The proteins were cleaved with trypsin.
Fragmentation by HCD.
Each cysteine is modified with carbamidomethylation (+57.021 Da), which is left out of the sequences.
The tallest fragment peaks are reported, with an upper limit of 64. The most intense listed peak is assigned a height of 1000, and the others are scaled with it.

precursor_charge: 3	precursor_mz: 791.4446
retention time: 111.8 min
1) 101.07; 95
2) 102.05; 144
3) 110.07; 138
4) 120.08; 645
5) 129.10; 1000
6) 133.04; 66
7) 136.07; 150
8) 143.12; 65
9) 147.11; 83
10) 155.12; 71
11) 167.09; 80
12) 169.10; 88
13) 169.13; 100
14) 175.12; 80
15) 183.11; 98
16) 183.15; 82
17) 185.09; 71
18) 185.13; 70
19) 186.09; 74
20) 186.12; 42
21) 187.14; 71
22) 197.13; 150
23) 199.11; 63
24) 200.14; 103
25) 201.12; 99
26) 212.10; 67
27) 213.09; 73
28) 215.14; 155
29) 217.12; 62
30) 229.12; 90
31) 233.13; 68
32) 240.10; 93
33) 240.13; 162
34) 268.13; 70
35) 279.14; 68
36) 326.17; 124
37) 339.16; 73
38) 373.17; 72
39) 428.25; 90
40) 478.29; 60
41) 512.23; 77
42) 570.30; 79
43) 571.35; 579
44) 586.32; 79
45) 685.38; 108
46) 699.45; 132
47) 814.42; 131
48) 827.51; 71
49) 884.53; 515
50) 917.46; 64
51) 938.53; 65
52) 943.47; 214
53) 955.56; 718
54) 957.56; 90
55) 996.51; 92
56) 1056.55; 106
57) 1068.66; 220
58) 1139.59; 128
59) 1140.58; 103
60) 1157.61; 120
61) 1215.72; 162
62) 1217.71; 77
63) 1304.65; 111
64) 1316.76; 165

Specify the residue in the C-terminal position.
Arginine, i.e. R.

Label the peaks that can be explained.
y1 = 175.12, y5 = 571.35, y6 = 699.45, y7 = 827.51, y8 = 884.53, y9 = 955.56, y9++ = 478.29, y10 = 1068.66, y11 = 1215.72, y12 = 1316.76, b2 = 200.14, b4 = 428.25, b6 = 586.32, b7 = 685.38, b8 = 814.42, b9 = 943.47, b10 = 1056.55, b11 = 1157.61, b12 = 1304.65, y9-NH3 = 938.53, b2-NH3 = 183.11, b11-H2O = 1139.59, b11-NH3 = 1140.58, b11-H2O++ = 570.30, internal-PV-CO = 169.13, internal-AI = 185.13, internal-GQ = 186.09, internal-LT-CO = 187.14, internal-PV = 197.13, internal-VT = 201.12, internal-LT = 215.14, internal-ID = 229.12, internal-DSAV = 373.17, Q immonium = 101.07, E immonium = 102.05, F immonium = 120.08

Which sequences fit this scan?
KAIDSAVEELTFIAGQKPVVTR
Confidence in the match: near certain